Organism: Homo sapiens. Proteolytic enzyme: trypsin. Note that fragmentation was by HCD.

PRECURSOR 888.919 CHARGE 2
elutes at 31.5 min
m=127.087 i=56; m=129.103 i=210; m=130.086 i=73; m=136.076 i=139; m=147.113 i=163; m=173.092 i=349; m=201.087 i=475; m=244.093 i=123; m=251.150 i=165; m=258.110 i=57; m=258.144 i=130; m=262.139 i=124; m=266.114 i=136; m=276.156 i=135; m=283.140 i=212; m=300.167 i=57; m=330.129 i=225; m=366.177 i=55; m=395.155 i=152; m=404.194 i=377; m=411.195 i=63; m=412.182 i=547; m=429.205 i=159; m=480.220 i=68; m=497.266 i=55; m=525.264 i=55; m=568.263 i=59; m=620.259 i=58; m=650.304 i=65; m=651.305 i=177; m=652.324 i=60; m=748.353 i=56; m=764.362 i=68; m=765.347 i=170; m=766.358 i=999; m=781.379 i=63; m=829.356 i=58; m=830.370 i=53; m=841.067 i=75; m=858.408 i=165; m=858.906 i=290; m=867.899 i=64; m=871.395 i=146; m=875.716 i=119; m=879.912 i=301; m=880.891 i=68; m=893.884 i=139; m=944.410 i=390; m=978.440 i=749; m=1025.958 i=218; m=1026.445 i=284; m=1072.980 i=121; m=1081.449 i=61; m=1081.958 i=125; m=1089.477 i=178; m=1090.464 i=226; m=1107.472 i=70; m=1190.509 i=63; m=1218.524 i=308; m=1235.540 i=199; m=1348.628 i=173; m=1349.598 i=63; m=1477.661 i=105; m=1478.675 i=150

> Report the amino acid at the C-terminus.
That is lysine (K).

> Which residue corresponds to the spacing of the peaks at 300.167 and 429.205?
The gap amounts to 129.038; the matching residue is glutamate (E) at residue mass 129.043.

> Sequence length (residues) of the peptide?
Residues: 14.

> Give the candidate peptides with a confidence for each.
- [+43.0058]-QKEIQEPDPTYEEK 0.98

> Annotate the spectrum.
766.358 -> y6, 978.440 -> y8, 412.182 -> b3-17, 1218.524 -> y10-17, 879.912 -> prec-18^2, 1090.464 -> y9-17, 283.140 -> b2-17, 129.103 -> y1-18, 1235.540 -> y10, 1089.477 -> y9-18, 651.305 -> y5-18, 1348.628 -> y11, 147.113 -> y1, 429.205 -> b3, 1478.675 -> y12 iso1, 136.076 -> imm Y, 276.156 -> y2, 258.144 -> y2-18, 1477.661 -> y12, 130.086 -> y1-17, 1107.472 -> y9, 781.379 -> b6-18, 411.195 -> b3-18, 568.263 -> y4, 620.259 -> internal PTYEE, 300.167 -> b2, 258.110 -> internal QE, 748.353 -> y6-18, 525.264 -> b4-17

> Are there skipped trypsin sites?
No cut occurred after K2, so the count is 1.

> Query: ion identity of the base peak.
m/z 766.358 is assigned as y6, that is, the last 6 residues (PTYEEK), charge 1+.

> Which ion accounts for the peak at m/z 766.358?
Ion y6 is the peak at m/z 766.358: the last 6 residues (PTYEEK), charge 1+.